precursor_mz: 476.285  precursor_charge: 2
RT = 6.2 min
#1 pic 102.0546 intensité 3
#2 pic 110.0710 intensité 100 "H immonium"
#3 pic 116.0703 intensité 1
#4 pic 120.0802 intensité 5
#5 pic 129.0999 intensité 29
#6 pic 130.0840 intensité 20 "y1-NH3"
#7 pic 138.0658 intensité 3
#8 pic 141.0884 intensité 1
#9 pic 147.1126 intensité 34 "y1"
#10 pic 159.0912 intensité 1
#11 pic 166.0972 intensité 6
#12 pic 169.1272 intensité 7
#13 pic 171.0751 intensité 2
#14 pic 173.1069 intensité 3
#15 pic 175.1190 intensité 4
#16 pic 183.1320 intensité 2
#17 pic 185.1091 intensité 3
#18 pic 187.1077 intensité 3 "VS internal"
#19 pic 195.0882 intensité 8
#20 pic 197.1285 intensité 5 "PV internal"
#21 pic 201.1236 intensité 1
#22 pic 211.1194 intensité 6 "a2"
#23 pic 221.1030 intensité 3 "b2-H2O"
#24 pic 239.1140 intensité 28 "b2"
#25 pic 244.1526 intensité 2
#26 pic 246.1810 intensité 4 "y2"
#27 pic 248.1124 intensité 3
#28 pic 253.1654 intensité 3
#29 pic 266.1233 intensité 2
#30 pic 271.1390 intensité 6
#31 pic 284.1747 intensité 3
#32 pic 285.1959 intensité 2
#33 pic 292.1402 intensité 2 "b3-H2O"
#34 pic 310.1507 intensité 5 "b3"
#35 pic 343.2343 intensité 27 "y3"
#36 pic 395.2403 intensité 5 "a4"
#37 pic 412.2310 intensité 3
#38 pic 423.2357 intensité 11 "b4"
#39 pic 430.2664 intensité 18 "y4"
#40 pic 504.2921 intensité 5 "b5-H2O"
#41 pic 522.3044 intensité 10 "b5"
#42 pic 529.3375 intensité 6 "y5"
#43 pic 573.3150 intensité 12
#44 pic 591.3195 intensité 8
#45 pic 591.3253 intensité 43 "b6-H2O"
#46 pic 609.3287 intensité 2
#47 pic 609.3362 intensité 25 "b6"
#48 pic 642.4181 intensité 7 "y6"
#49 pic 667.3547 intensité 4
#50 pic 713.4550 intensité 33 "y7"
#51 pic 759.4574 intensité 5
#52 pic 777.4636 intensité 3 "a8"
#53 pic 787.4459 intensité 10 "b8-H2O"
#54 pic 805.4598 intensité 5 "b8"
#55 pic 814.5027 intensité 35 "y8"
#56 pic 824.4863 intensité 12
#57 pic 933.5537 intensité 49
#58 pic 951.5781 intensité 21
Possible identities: {"HTAIVSPVK": "99%"}
Mods: none; Intensity explained: 68%; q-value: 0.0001; Neutral mass: 950.555 Da

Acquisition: The proteins were cleaved with trypsin.